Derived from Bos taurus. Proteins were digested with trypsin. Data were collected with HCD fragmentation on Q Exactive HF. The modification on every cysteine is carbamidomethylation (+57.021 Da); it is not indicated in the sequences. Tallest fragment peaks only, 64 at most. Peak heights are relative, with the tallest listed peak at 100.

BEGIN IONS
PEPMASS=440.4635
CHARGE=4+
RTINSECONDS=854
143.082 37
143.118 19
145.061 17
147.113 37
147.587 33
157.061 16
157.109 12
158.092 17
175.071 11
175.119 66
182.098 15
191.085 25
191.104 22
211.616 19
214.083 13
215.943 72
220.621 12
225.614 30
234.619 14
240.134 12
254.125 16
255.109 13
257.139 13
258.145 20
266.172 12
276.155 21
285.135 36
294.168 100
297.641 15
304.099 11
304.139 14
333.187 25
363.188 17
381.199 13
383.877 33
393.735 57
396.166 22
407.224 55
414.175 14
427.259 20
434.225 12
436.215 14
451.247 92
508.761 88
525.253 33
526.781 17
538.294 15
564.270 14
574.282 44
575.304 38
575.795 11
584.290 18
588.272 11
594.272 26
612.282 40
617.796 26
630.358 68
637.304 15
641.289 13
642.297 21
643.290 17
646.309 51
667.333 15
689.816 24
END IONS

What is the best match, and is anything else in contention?
RHSSGSMDDRPSLSAR (confidence 99%)

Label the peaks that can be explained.
  175.119 y1
  333.187 y3
  630.358 y6
  393.735 y7^2
  451.247 y8^2
  508.761 y9^2
  574.282 y10^2
  617.796 y11^2
  646.309 y12^2
  689.816 y13^2
  294.168 b2
  147.587 b2^2
  381.199 b3
  191.104 b3^2
  234.619 b4^2
  525.253 b5
  612.282 b6
  157.109 y1-18
  158.092 y1-17
  637.304 y12-18^2
  276.155 b2-18
  363.188 b3-18
  182.098 b3-18^2
  225.614 b4-18^2
  254.125 b5-18^2
  594.272 b6-18
  297.641 b6-18^2
  266.172 a2
  584.290 a6
  145.061 internal SG
  157.061 internal SS-18
  175.071 internal SS

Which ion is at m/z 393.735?
m/z 393.735 = y7^2; the last 7 residues (RPSLSAR), charge 2+.